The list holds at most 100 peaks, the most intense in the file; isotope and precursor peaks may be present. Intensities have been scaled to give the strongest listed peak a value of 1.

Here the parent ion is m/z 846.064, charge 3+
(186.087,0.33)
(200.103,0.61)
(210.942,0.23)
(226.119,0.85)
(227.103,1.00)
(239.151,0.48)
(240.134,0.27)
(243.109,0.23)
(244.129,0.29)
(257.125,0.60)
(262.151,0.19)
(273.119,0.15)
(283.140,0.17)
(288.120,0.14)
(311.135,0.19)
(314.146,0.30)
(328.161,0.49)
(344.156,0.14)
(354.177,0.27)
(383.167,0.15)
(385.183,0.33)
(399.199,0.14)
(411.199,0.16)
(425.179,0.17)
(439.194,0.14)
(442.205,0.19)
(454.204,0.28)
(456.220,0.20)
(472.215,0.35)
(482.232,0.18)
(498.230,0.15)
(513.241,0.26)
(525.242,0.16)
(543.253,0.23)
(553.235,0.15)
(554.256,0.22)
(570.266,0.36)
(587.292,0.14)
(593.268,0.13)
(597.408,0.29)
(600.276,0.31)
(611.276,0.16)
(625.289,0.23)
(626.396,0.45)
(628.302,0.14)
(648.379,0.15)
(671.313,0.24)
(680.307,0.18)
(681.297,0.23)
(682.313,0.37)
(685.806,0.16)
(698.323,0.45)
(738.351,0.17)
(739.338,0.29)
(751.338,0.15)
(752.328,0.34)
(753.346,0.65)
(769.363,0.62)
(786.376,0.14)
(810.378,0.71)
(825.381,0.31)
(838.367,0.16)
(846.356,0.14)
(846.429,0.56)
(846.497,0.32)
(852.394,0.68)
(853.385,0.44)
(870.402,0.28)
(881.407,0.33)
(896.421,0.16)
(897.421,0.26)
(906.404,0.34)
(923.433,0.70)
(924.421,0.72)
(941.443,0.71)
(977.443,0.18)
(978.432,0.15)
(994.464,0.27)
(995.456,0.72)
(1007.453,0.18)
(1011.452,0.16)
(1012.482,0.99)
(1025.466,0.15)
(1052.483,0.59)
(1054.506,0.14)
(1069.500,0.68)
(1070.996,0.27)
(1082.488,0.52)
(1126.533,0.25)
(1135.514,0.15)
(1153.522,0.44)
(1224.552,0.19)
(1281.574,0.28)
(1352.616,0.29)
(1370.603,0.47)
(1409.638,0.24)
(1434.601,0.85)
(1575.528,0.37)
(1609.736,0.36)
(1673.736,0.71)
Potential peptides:
1. NAGAQQQATAAGPSSGPQQASGGAAGAQP, 99%
Monoisotopic mass: 2535.1698 Da | Backbone bonds with an ion: 14 of 28 | Source protein: Chaperone protein DnaK (dnaK, A0A060HMF2) | Protein's organism: Nitrososphaera viennensis | Neutral mass: 2535.170 Da | Order not shown by the fragments: N1-A2, P13-Q19, A20-S21, G22-A27, Q28-P29
Labelled peaks: 244.13 y2, 628.30 y8, 786.38 y10, 186.09 b2, 243.11 b3, 314.15 b4, 442.21 b5, 570.27 b6, 698.32 b7, 769.36 b8, 870.40 b9, 941.44 b10, 1012.48 b11, 1069.50 b12, 226.12 y2-H2O, 227.10 y2-NH3, 354.18 y4-H2O, 554.26 y7-NH3, 611.28 y8-NH3, 896.42 y11-H2O, 1025.47 y12-NH3, 1352.62 y16-H2O, 425.18 b5-NH3, 553.24 b6-NH3, 680.31 b7-H2O, 681.30 b7-NH3, 752.33 b8-NH3, 852.39 b9-H2O, 853.39 b9-NH3, 923.43 b10-H2O, 924.42 b10-NH3, 994.46 b11-H2O, 995.46 b11-NH3, 1052.48 b12-NH3, 200.10 int. AQ, 257.13 int. QQ, 273.12 int. ASGG, 283.14 int. GPQ, 328.16 int. AQQ, 344.16 int. QASG, 385.18 int. QQQ, 411.20 int. GPQQ, 456.22 int. AQQQ

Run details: Sample origin: Nitrososphaera viennensis EN76. Sample details: strain: EN76; material: membrane fraction; medium: freshwater medium with ammonium chloride and pyruvate; setting: continuous bioreactor culture; extract: n-dodecyl-beta-D-maltoside solubilised membrane proteins, gel bands. The proteins were cleaved with trypsin. The data come from Q Exactive HF. Peaks come from MaxQuant's processed lists, in which most multiply charged fragments are given as 1+.